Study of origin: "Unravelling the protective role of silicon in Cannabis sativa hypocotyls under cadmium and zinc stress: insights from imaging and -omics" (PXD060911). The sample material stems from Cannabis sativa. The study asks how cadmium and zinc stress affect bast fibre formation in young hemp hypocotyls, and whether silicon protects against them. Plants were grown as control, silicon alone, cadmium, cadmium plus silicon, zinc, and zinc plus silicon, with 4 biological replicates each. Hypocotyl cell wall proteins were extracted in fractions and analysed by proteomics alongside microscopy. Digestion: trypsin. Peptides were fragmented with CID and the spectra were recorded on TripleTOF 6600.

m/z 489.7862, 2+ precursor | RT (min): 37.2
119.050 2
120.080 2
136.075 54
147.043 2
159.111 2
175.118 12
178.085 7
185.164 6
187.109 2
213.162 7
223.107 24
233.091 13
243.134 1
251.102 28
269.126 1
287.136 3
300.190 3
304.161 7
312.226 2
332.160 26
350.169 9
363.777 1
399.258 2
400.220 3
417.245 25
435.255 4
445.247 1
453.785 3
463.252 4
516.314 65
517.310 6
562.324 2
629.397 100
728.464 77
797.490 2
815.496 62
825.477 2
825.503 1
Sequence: YSVLVLER
Confidence in the match: very strong, 99%
Modifications: none
Molecular formula: C45H75N11O13
Precursor mass error: +3.3 ppm
Cleavages seen: 7 of 7
Residues whose order the peaks leave open: none
Ion assignments: 175.118 = y1, 304.161 = y2, 417.245 = y3, 516.314 = y4, 629.397 = y5, 728.464 = y6, 815.496 = y7, 251.102 = b2, 350.169 = b3, 463.252 = b4, 562.324 = b5, 287.136 = y2-NH3, 400.220 = y3-NH3, 797.490 = y7-H2O, 233.091 = b2-H2O, 332.160 = b3-H2O, 445.247 = b4-H2O, 223.107 = a2, 243.134 = internal-LE, 300.190 = internal-SVL, 312.226 = internal-VLV, 399.258 = internal-SVLV, 136.075 = imm. Y